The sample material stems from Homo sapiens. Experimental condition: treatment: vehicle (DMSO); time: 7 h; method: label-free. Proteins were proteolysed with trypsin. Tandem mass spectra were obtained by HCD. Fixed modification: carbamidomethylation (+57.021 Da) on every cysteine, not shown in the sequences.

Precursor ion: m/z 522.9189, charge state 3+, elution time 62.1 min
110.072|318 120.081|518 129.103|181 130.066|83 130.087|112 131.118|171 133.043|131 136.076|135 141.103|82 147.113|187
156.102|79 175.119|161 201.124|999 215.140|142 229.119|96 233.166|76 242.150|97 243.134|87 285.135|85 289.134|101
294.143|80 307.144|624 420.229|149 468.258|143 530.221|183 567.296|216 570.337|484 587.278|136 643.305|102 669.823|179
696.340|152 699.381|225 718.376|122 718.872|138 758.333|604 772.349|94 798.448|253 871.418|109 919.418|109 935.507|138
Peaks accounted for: 120.08 (F immonium) | 129.10 (y1-H2O) | 130.09 (y1-NH3) | 133.04 (C(cam) immonium) | 147.11 (y1) | 201.12 (a2) | 215.14 (int IE-CO) | 229.12 (b2) | 243.13 (int IE) | 289.13 (y2-H2O) | 307.14 (y2) | 420.23 (y3) | 530.22 (int ERED) | 567.30 (y4) | 643.31 (b5) | 669.82 (y10++) | 696.34 (y5) | 758.33 (b6) | 871.42 (b7)
Possible peptides:
* DIEREDIEFICK (99%)
Modified residues: only the fixed ones
Monoisotopic mass: 1565.7396 Da
Matched intensity: 60%
Bond coverage: 8 of 11
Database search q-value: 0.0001
Source protein: T-complex protein 1 subunit delta (CCT4, P50991)
Measured neutral mass: 1565.735 Da
Likely co-fragmented peptide: IQELFHVEPGLQR/3 at m/z 522.62, with 175.12 (y1) | 242.15 (b2) | 570.34 (y5) | 699.38 (y6) | 798.45 (y7) | 935.51 (y8)